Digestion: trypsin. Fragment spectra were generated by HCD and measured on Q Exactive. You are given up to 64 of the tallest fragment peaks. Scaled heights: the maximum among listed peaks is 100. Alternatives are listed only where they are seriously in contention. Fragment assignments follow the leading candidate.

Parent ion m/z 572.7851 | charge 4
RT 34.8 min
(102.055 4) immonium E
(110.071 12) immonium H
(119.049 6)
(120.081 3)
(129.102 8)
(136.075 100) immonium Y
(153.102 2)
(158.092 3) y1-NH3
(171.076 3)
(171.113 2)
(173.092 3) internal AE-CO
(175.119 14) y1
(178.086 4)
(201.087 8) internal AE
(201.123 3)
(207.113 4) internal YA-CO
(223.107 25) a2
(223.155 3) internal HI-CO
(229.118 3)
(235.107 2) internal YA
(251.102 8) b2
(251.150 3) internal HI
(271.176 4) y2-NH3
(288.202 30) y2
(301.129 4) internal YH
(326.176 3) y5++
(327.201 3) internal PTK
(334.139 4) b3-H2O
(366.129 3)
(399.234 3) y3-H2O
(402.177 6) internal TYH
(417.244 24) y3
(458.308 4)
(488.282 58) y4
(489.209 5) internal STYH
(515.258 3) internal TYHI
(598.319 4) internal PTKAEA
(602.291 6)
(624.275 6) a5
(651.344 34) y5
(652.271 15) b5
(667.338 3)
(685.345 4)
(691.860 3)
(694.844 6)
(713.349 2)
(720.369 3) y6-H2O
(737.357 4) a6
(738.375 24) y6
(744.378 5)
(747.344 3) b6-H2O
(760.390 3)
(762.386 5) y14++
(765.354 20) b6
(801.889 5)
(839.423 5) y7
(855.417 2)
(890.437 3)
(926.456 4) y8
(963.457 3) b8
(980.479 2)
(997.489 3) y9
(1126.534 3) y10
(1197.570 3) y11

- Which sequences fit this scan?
  #1 YSTYHIPTKAEASTSYAELR (high)

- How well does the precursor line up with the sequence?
  Using the theoretical m/z of 572.7853, one obtains an error of -0.3 ppm.

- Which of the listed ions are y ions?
  y1, y2, y3, y4, y5, y6, y7, y8, y9, y10, y11 and y14.

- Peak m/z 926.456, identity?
  m/z 926.456: y8, the last 8 residues (STSYAELR), charge 1+.